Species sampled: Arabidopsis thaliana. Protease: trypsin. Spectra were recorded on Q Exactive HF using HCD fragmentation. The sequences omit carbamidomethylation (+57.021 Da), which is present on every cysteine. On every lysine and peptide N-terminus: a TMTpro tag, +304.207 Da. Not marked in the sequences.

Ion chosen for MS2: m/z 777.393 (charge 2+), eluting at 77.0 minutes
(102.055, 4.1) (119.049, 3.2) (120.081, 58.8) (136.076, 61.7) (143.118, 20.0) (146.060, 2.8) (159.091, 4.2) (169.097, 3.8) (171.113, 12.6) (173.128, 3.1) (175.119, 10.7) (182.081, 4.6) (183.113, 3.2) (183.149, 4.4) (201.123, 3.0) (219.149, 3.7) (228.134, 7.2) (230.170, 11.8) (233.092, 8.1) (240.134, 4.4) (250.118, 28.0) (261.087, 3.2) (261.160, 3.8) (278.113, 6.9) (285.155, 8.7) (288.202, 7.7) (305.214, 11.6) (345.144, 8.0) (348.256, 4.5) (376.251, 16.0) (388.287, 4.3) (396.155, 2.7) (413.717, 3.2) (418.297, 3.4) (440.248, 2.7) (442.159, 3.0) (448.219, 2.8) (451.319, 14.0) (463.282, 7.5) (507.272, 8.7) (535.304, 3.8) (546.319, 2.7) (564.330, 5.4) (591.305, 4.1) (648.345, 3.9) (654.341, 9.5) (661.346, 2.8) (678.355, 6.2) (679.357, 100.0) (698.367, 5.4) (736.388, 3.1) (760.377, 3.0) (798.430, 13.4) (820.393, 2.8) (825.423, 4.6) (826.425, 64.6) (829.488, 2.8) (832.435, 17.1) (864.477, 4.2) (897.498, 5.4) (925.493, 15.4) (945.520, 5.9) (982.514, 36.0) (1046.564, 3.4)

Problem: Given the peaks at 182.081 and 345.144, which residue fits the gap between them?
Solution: They sit 163.063 apart, and that matches tyrosine (Y) (residue mass 163.063).

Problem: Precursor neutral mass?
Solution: 1552.771 Da [(m/z − 1.00728) × 2].

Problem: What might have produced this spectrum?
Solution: ASTDFVGLNYY [0.99]

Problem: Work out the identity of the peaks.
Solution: y1 = 182.081, y2 = 345.144, b1 = 376.251, b2 = 463.282, b3 = 564.330, b4 = 679.357, b5 = 826.425, b6 = 925.493, b7 = 982.514, y3-NH3 = 442.159, b3-H2O = 546.319, b4-H2O = 661.346, a1 = 348.256, a5 = 798.430, a6 = 897.498, internal GL-CO = 143.118, internal GL = 171.113, internal LN = 228.134, internal NY-CO = 250.118, internal NY = 278.113, internal GLN = 285.155, internal GLNY = 448.219, Imm-F = 120.081, Imm-Y = 136.076, whole tag = 305.214

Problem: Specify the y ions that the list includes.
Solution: y1 and y2.

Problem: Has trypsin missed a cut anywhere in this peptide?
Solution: No.

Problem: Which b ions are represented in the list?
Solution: b1, b2, b3, b4, b5, b6 and b7.